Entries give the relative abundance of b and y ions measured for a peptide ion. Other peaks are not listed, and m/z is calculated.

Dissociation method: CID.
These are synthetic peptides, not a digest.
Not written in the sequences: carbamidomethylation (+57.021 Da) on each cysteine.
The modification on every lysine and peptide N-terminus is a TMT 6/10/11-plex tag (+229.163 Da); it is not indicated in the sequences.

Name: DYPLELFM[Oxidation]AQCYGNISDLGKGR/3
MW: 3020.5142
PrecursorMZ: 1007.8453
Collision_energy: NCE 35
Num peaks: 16
345.197 285 b1
380.256 571 y5^2+
508.260 285 b2
646.420 143 y4
718.397 143 b4
759.504 285 y5
847.440 999 b5
848.936 428 y13^2+
874.531 143 y6
884.454 285 y14^2+
960.524 571 b6
961.563 571 y7
1107.592 285 b7
1152.569 285 y18^2+
1245.711 285 y10
1257.638 285 y20^2+

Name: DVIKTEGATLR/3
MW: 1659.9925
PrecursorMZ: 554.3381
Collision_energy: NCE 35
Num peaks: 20
175.119 190 y1
230.648 20 y4^2+
288.203 30 y2
345.197 360 b1
389.251 20 y3
444.266 170 b2
457.807 330 b4^2+
460.288 60 y4
508.331 180 b5^2+
517.309 450 y5
557.350 20 b3
572.853 749 b6^2+
601.363 230 b7^2+
609.374 260 y9^2+
636.882 539 b8^2+
646.352 40 y6
658.909 719 y10^2+
687.406 999 b9^2+
743.948 839 b10^2+
747.400 130 y7

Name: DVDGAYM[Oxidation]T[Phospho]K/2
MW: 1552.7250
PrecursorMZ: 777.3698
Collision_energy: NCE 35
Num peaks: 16
345.197 100 b1
376.276 400 y1
444.266 70 b2
557.290 20 y2
559.292 999 b3
605.275 20 y8^2+
616.314 40 b4
687.351 350 b5
704.325 80 y3
850.414 90 b6
867.388 50 y4
995.447 589 y6
997.450 60 b7
1110.474 50 y7
1178.464 20 b8
1209.542 50 y8